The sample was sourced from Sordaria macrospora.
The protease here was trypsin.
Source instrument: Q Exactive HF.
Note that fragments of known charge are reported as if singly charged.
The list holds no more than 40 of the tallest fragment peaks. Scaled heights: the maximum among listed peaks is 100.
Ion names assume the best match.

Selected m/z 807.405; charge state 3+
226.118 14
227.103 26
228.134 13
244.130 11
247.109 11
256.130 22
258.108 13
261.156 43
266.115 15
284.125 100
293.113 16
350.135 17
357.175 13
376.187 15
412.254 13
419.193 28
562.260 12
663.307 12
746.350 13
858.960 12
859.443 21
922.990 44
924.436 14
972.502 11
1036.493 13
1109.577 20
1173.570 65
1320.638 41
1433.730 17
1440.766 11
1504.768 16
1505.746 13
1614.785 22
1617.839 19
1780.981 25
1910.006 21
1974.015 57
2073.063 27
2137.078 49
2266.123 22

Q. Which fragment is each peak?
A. 227.103 int PE | 228.134 int GAV | 244.130 y2-NH3 | 256.130 a3 | 258.108 int EGA | 261.156 y2 | 266.115 b3-H2O | 284.125 b3 | 293.113 int EY | 350.135 int YEG | 357.175 int EGAV | 376.187 y3 | 562.260 y4 | 663.307 y5 | 746.350 y6-CH4SO | 858.960 y14 2+ | 922.990 y16 2+ | 1109.577 y9-CH4SO | 1173.570 y9 | 1320.638 y10 | 1433.730 y11 | 1440.766 y12-CH4SO | 1504.768 y12 | 1617.839 y13 | 1780.981 y16-CH4SO | 1910.006 y17-CH4SO | 1974.015 y17 | 2137.078 y18 | 2266.123 y19

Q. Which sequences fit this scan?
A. GPEYEGAVIALFHLLM(ox)TWDNK (99%)

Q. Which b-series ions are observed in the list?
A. b3.

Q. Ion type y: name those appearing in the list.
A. y2, y3, y4, y5, y9, y10, y11, y12, y13, y14, y16, y17, y18 and y19.